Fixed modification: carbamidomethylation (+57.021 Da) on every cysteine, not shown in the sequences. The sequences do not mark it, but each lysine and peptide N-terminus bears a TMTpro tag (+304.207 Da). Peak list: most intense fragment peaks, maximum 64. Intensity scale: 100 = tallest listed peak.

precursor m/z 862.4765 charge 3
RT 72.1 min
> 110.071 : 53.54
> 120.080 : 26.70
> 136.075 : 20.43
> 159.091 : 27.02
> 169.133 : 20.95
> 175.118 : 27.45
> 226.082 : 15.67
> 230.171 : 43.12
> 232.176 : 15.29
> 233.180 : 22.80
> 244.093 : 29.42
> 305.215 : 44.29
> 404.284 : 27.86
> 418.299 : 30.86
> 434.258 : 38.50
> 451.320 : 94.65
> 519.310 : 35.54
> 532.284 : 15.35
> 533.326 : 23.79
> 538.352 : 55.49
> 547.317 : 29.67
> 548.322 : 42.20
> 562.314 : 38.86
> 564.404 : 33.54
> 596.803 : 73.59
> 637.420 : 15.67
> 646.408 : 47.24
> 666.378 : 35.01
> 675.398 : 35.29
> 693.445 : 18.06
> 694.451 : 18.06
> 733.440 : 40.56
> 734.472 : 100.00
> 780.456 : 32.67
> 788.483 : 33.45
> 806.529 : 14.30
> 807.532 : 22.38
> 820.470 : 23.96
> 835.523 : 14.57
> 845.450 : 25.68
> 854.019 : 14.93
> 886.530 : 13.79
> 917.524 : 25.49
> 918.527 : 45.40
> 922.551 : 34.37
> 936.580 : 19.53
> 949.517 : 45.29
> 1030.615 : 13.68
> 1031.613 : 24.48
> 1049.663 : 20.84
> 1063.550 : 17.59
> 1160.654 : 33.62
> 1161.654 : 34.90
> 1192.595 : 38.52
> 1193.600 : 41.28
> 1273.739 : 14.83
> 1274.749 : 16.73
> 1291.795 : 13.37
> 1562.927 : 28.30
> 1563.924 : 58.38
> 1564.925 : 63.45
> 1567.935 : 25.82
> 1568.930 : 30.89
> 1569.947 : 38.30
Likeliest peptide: IDLSSENELASTVSTPVSK
Confidence: high, 99%
Not ruled out: none close
Modified residues: only the fixed ones | Molecular formula: C99[13C]14H191N23[15N]4O40 | Error: -0.6 ppm | Matched intensity: 32% | Bonds covered: 14 of 18 | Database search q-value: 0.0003 | From protein: Zinc finger homeobox protein 4 (ZFHX4, Q86UP3) | Position in protein: 2695-2713 | Order not fixed by the main ion series: L9-V13
Fragment matches: 734.47: y4, 451.32: y1, 538.35: y2, 646.41: b3, 949.52: b6, 305.22: tag ion, 1193.60: b8 isotope, 733.44: b4, 1192.60: b8, 922.55: y6, 418.30: b1, 820.47: b5, 533.33: b2, 1063.55: b7, 637.42: y3, 835.52: y5

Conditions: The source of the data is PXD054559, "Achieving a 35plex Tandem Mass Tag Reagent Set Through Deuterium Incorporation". Sample: Homo sapiens. Recorded for this sample: material: cells. The protease used was trypsin. The spectra were recorded with HCD fragmentation.